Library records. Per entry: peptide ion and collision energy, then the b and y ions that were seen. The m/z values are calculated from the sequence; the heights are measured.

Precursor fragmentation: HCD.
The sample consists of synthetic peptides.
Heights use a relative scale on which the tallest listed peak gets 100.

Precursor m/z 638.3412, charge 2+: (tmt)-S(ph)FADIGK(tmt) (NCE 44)
'376.276' '74' [y1]
'397.169' '17' [b1]
'433.297' '100' [y2]
'440.260' '2' [y6++]
'546.381' '86' [y3]
'615.274' '3' [b3]
'661.408' '22' [y4]
'730.301' '7' [b4]
'732.445' '17' [y5]
'879.514' '13' [y6]

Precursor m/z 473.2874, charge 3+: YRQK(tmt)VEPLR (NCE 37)
'175.119' '100' [y1]
'288.203' '4' [y2]
'320.172' '7' [b2]
'385.256' '29' [y3]
'403.248' '12' [b4++]
'452.782' '8' [b5++]
'485.816' '11' [y6++]
'514.298' '7' [y4]
'517.303' '50' [b6++]
'549.845' '22' [y7++]
'565.830' '19' [b7++]
'613.367' '15' [y5]
'622.372' '23' [b8++]

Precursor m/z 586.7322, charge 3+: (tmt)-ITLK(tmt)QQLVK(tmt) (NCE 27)
'343.254' '34' [b1]
'376.276' '38' [y1]
'444.302' '13' [b2]
'457.826' '46' [b4++]
'475.344' '39' [y2]
'521.855' '44' [b5++]
'585.884' '100' [b6++]
'588.428' '31' [y3]
'601.405' '21' [y6++]
'642.426' '50' [b7++]
'657.947' '17' [y7++]
'691.960' '38' [b8++]
'708.471' '75' [y8++]
'716.487' '17' [y4]

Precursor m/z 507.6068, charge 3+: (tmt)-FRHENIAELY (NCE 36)
'182.081' '34' [y1]
'295.165' '5' [y2]
'335.703' '2' [b3++]
'377.239' '1' [b1]
'400.224' '6' [b4++]
'457.246' '50' [b5++]
'513.788' '44' [b6++]
'533.340' '3' [b2]
'549.306' '72' [b7++]
'613.828' '100' [b8++]
'670.370' '5' [b9++]
'799.441' '1' [b4]
'913.484' '4' [b5]
'1026.568' '1' [b6]
'1097.605' '2' [b7]
'1226.648' '5' [b8]

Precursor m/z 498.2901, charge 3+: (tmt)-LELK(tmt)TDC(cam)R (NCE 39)
'175.119' '9' [y1]
'335.150' '100' [y2]
'343.254' '6' [b1]
'454.745' '1' [y5++]
'471.823' '11' [b4++]
'472.297' '10' [b2]
'511.287' '4' [y6++]
'522.347' '4' [b5++]
'551.224' '2' [y4]
'575.808' '5' [y7++]
'579.860' '79' [b6++]
'585.381' '3' [b3]
'659.876' '5' [b7++]

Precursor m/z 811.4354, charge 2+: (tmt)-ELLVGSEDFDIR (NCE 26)
'175.119' '8' [y1]
'288.203' '100' [y2]
'359.213' '10' [b1]
'472.297' '9' [b2]
'550.298' '17' [y4]
'585.381' '14' [b3]
'665.325' '4' [y5]
'684.449' '15' [b4]
'741.471' '3' [b5]
'828.503' '2' [b6]
'881.400' '1' [y7]
'938.421' '9' [y8]
'957.545' '3' [b7]
'1037.490' '6' [y9]
'1072.572' '13' [b8]
'1150.574' '4' [y10]
'1219.641' '1' [b9]
'1263.658' '4' [y11]
'1334.668' '35' [b10]
'1447.752' '2' [b11]

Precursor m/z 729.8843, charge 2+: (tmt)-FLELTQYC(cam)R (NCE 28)
'175.119' '71' [y1]
'335.150' '13' [y2]
'377.239' '100' [b1]
'490.323' '43' [b2]
'498.213' '12' [y3]
'619.365' '79' [b3]
'626.271' '12' [y4]
'727.319' '25' [y5]
'732.449' '42' [b4]
'833.497' '26' [b5]
'840.403' '41' [y6]
'961.556' '28' [b6]
'969.446' '24' [y7]
'1082.530' '33' [y8]
'1124.619' '14' [b7]

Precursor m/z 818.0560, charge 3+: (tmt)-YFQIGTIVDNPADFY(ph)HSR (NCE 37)
'175.119' '22' [y1]
'262.151' '14' [y2]
'393.234' '21' [b1]
'395.158' '6' [y5++]
'399.210' '15' [y3]
'452.671' '9' [y6++]
'488.190' '9' [y7++]
'536.716' '41' [y8++]
'540.302' '27' [b2]
'593.737' '4' [y9++]
'642.240' '14' [y4]
'668.361' '100' [b3]
'781.445' '37' [b4]
'789.308' '59' [y5]
'838.466' '41' [b5]
'904.335' '46' [y6]
'939.514' '65' [b6]
'975.372' '24' [y7]
'1052.598' '22' [b7]
'1072.425' '57' [y8]
'1151.666' '5' [b8]
'1186.468' '12' [y9]
'1266.693' '11' [b9]
'1301.495' '14' [y10]
'1380.736' '6' [b10]
'1400.563' '8' [y11]

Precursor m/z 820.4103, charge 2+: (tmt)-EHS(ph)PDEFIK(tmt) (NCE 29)
'359.213' '44' [b1]
'376.276' '46' [y1]
'489.360' '12' [y2]
'496.272' '26' [b2]
'636.428' '19' [y3]
'641.308' '9' [y8++]
'663.270' '2' [b3]
'765.471' '46' [y4]
'875.350' '13' [b5]
'880.498' '3' [y5]
'977.551' '100' [y6]
'1004.392' '4' [b6]
'1144.549' '6' [y7]
'1264.545' '5' [b8]
'1281.608' '4' [y8]

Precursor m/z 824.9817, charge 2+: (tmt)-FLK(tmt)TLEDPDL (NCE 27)
'344.182' '4' [y3]
'377.239' '1' [b1]
'459.209' '1' [y4]
'490.323' '1' [b2]
'531.360' '2' [b5++]
'595.881' '7' [b6++]
'653.395' '100' [b7++]
'701.921' '2' [b8++]
'759.434' '21' [b9++]
'1305.782' '2' [b7]